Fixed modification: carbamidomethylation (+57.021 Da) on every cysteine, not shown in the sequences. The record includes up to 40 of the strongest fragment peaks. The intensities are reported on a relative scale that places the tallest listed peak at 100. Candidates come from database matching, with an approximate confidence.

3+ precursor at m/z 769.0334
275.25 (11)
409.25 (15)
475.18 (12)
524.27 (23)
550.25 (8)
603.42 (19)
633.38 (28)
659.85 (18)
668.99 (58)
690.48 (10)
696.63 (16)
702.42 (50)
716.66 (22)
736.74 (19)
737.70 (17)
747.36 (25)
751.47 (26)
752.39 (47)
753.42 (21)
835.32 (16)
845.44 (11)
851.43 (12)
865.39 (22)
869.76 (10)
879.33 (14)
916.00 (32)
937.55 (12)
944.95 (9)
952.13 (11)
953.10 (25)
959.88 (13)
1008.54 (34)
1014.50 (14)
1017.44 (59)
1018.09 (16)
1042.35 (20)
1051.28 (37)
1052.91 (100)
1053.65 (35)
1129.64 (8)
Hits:
1) AEAESM(ox)YQ(deam)IKYEELQSLAGK [likely]
Measured neutral mass: 2304.078 Da
Annotated peaks: y_3 275.25 | y_5 475.18 | y_6 603.42 | y_11++ 633.38 | y_18+++ 702.42 | y_7 716.66 | y_8 845.44 | b_15++ 916.00 | y_16++ 953.10 | b_16++ 959.88 | y_17-H2O++ 1008.54 | y_17++ 1017.44 | b_18++ 1051.28 | y_18++ 1052.91

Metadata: organism=Homo sapiens. Sample conditions: strain: MCF-7; material: cells; extract: immunoprecipitate, in-gel trypsin digest. Digestion was done with trypsin. Fragment masses are of low resolution, good to about 0.5 m/z.